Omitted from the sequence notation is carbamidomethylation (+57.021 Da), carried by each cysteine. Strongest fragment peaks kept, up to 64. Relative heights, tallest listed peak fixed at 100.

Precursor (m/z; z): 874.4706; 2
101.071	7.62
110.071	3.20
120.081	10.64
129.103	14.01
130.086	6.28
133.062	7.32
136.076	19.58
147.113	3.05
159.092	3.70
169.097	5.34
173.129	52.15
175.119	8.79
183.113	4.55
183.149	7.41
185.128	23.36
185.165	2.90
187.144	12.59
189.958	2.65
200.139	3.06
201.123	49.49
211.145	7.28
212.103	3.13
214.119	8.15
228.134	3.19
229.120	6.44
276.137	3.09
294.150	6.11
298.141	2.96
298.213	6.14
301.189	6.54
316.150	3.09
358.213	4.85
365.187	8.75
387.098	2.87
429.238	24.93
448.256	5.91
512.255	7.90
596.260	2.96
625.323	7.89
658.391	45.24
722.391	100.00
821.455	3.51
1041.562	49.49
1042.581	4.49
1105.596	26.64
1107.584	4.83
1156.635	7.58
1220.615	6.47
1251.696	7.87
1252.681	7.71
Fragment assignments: 147.11 = y1, 294.15 = y2, 365.19 = y3, 512.26 = y4, 722.39 = y6, 821.46 = y7, 201.12 = b2, 429.24 = b4, 129.10 = y1-H2O, 130.09 = y1-NH3, 276.14 = y2-H2O, 301.19 = y3-CH4SO, 448.26 = y4-CH4SO, 658.39 = y6-CH4SO, 1156.64 = y11-CH4SO, 183.11 = b2-H2O, 625.32 = b6-NH3, 1105.60 = b11-H2O, 173.13 = a2, 183.15 = int PL-CO, 211.15 = int PL, 214.12 = int VN, 229.12 = int LD, 358.21 = int PLF, 120.08 = imm. F
Candidate peptides: {"TVLDVNDGLVPLFAM(ox)K": "very strong, 98%"}
Precursor error: +2.3 ppm; Explained intensity: 68%; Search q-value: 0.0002; Protein's organism: Trypanosoma brucei; Stretches of unproven order: T1-V2, L3-D4, V5-L9, P11-L12

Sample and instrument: The sample material stems from Trypanosoma brucei. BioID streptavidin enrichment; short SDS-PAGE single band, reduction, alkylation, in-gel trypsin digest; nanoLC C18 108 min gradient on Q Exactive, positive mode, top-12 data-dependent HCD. Recorded for this sample: material: cells; time: bloodstream form. Digestion: trypsin. For these measurements the instrument was Q Exactive. Where isotope peaks gave a fragment's charge, it was converted to its singly charged m/z.